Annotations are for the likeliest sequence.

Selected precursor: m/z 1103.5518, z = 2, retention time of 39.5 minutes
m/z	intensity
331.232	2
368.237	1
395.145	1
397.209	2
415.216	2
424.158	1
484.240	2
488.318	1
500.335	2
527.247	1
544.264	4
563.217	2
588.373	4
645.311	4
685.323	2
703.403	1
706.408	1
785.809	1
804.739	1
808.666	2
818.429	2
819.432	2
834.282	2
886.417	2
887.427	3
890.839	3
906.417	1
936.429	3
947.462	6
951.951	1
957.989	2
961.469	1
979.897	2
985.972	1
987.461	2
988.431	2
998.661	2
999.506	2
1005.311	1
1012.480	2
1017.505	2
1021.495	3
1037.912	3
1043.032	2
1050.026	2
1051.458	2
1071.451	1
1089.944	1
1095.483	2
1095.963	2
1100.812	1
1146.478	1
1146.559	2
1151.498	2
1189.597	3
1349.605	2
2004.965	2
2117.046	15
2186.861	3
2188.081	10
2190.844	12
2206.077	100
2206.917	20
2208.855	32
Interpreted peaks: y3 +KIA at 331.232, y6 +GTV at 588.373, y7 +D at 703.403, y8 +D at 818.429, y9 +E at 947.462, y11 +EI at 1189.597, b4 at 415.216, b5 +E at 544.264, b6 +T at 645.311, b10 at 1017.505, b11 +E at 1146.559, b20 at 2117.046, y17-H2O 2+ at 887.427, y18-H2O 2+ at 951.951, y19-NH3 at 2004.965, b4-H2O at 397.209, b9-H2O at 886.417, b10-H2O at 999.506, b20-H2O 2+ at 1050.026
Proposed sequence: ALTEETGTTIEIEDDGTVKIA
Conf.: 99%
Chemical formula: C93H156N22O39 | Calculated monoisotopic mass: 2205.0900 Da | Precursor error: -0.4 ppm | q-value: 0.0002 | From protein: Polyribonucleotide nucleotidyltransferase (pnp, Q8X9M3) | Taxon: Escherichia coli | Precursor neutral mass: 2205.089 Da | Termini: one end was not made by the enzyme | Order not fixed by the main ion series: A1-E4, G7-I10, G16-V18, K19-I20

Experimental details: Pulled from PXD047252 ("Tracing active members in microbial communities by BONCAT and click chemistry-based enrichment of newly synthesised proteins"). Organisms in this study: Saccharomyces cerevisiae and Escherichia coli str. K-12 substr. W3110. Sample details: extract: newly synthesised protein eluate (amino acid-blocked streptavidin beads). The digest was prepared with trypsin. Measurements were performed with Bruker Daltonics timsTOF series as the instrument.